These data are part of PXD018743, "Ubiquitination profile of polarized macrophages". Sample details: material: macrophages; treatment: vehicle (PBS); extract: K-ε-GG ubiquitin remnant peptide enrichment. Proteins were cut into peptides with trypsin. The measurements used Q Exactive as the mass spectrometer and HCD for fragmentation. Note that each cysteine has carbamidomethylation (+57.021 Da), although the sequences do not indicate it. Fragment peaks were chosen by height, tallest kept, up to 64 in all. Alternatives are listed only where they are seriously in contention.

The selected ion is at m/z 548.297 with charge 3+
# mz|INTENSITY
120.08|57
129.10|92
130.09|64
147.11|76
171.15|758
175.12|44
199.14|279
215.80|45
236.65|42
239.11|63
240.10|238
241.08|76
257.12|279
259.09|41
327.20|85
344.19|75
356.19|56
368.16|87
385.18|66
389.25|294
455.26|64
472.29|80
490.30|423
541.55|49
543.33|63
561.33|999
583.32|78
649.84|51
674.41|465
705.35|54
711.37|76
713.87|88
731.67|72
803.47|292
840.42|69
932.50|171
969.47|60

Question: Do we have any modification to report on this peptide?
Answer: Yes - a diglycine remnant of ubiquitin on K12.

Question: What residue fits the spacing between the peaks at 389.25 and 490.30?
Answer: Delta = 101.05; match: threonine (T) (residue mass 101.05).

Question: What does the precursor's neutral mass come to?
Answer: 1641.869 Da, where the mass equals 3 times (m/z − 1.00728).

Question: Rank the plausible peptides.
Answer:
  VVQQQQEEIATK[GG]K (confident)

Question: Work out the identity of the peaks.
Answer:
- y4, 561.33
- a2, 171.15
- y5, 674.41
- y3, 490.30
- y2, 389.25
- y6, 803.47
- b2, 199.14
- QQ internal, 257.12
- y7, 932.50
- y1-H2O, 129.10
- y11-H2O 2+, 713.87
- b3, 327.20
- y3-H2O, 472.29
- b5, 583.32
- y1, 147.11
- EE-H2O internal, 241.08
- b6, 711.37
- TK[GG] internal, 344.19
- b7, 840.42
- QQQ internal, 385.18
- y1-NH3, 130.09
- b4, 455.26
- y4-H2O, 543.33
- b8, 969.47
- VQQ internal, 356.19
- y10-H2O 2+, 649.84
- y3-H2O 2+, 236.65
- EE internal, 259.09